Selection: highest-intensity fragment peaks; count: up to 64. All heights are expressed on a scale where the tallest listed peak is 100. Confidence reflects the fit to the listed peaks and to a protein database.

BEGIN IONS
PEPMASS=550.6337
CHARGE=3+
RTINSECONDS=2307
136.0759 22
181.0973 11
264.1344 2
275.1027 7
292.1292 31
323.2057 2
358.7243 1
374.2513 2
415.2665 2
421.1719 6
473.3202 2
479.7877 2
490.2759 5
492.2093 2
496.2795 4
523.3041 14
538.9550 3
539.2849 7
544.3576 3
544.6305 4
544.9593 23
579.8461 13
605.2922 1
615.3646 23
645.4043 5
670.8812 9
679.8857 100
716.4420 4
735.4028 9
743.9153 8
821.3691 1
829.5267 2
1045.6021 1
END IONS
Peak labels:
y3 +KAR: 374.2513
y4 +V: 473.3202
y5 +A: 544.3576
y6 +T: 645.4043
y6++: 323.2057
y7 +A: 716.4420
y7++: 358.7243
y8 +L: 829.5267
y8++: 415.2665
y9++ +E: 479.7877
y10 +S: 1045.6021
y10++: 523.3041
y11++ +L: 579.8461
y12++ +A: 615.3646
y13++ +E: 679.8857
y14++ +Q: 743.9153
y14+++: 496.2795
b2 +YQ: 292.1292
b3 +E: 421.1719
b4 +A: 492.2093
b5 +L: 605.2922
b7 +SE: 821.3691
y13-H2O++: 670.8812
y14-NH3++: 735.4028
b2-NH3: 275.1027
a2: 264.1344
p-H2O+++: 544.6305
p-NH3+++: 544.9593
immonium Y: 136.0759
Candidates:
* YQEALSELATAVKAR - 0.99
Error: +0.5 ppm
Neutral mass: 1648.879 Da

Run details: Sample details: run type: standard. Fragmentation method: HCD. Material: synthetic peptides.